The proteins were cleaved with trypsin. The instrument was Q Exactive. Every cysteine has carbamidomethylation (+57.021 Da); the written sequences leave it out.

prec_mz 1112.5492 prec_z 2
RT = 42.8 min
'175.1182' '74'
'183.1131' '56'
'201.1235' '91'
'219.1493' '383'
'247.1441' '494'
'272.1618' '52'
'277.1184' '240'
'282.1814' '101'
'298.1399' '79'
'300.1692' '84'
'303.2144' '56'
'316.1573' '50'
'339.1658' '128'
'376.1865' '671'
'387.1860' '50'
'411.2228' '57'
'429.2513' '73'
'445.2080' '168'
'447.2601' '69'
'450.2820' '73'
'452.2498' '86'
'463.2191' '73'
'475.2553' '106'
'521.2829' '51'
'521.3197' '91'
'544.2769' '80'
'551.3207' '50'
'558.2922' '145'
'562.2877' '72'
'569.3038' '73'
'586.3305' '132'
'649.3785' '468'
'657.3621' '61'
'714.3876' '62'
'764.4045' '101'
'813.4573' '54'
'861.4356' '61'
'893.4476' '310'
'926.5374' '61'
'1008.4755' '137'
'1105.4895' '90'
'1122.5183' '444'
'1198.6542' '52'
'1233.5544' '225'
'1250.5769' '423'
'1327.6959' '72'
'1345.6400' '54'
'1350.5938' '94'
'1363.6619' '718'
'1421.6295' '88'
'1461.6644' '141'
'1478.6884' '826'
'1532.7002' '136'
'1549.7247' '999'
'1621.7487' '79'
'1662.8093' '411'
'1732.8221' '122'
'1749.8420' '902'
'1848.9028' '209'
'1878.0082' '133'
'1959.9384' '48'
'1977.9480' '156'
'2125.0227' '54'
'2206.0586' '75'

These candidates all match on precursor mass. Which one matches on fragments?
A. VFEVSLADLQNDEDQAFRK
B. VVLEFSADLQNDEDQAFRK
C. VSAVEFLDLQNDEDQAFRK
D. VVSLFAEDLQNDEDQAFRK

VFEVSLADLQNDEDQAFRK, listed as A. How many b and y ions match? 22 for A, 14 for B, 13 for C and 13 for D.

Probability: 0.99
Explained peaks: 303.21 -> y2, 450.28 -> y3, 521.32 -> y4, 649.38 -> y5, 764.40 -> y6, 893.45 -> y7, 1008.48 -> y8, 1122.52 -> y9, 1250.58 -> y10, 1363.66 -> y11, 1478.69 -> y12, 1549.72 -> y13, 1662.81 -> y14, 1749.84 -> y15, 1848.90 -> y16, 1977.95 -> y17, 2125.02 -> y18, 247.14 -> b2, 376.19 -> b3, 475.26 -> b4, 562.29 -> b5, 861.44 -> b8, 1105.49 -> y9-NH3, 1233.55 -> y10-NH3, 1345.64 -> y11-H2O, 1461.66 -> y12-NH3, 1532.70 -> y13-NH3, 1732.82 -> y15-NH3, 1959.94 -> y17-H2O, 544.28 -> b5-H2O, 657.36 -> b6-H2O, 219.15 -> a2, 447.26 -> a4, 183.11 -> int(SL-H2O), 201.12 -> int(SL), 272.16 -> int(SLA), 277.12 -> int(FE), 387.19 -> int(SLAD), 463.22 -> int(FEVS)